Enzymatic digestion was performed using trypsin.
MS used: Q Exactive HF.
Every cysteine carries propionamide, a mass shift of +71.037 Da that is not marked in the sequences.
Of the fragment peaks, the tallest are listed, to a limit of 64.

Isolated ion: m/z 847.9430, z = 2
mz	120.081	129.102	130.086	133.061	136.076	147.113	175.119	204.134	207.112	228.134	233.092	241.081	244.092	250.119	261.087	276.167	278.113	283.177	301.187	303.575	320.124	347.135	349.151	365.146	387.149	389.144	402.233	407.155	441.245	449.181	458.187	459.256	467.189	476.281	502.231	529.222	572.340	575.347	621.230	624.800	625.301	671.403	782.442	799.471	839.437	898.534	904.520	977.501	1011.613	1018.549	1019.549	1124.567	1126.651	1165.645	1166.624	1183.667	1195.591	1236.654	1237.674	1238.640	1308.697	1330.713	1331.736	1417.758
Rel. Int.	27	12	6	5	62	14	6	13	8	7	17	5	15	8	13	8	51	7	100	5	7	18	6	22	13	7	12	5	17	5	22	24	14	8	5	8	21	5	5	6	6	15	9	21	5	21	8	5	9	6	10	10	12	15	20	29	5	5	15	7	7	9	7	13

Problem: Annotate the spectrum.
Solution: 120.081 imm(F) | 129.102 y1-H2O | 130.086 y1-NH3 | 136.076 imm(Y) | 147.113 y1 | 204.134 y2 | 228.134 int. VQ | 250.119 a2 | 261.087 b2-NH3 | 278.113 b2 | 283.177 y3-H2O | 301.187 y3 | 320.124 int. FGD | 347.135 b3-H2O | 349.151 int. NSF | 365.146 b3 | 402.233 y4 | 407.155 int. SFGD | 441.245 y5-H2O | 459.256 y5 | 572.340 y6 | 671.403 y7 | 782.442 y8-NH3 | 799.471 y8 | 898.534 y9 | 1011.613 y10 | 1126.651 y11 | 1165.645 y12-H2O | 1183.667 y12 | 1417.758 y14

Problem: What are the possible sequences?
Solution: YNSFGDLVQVLGTPGK, 0.99

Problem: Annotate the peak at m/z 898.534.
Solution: At m/z 898.534: y9, corresponding to the last 9 residues (VQVLGTPGK), charge 1+.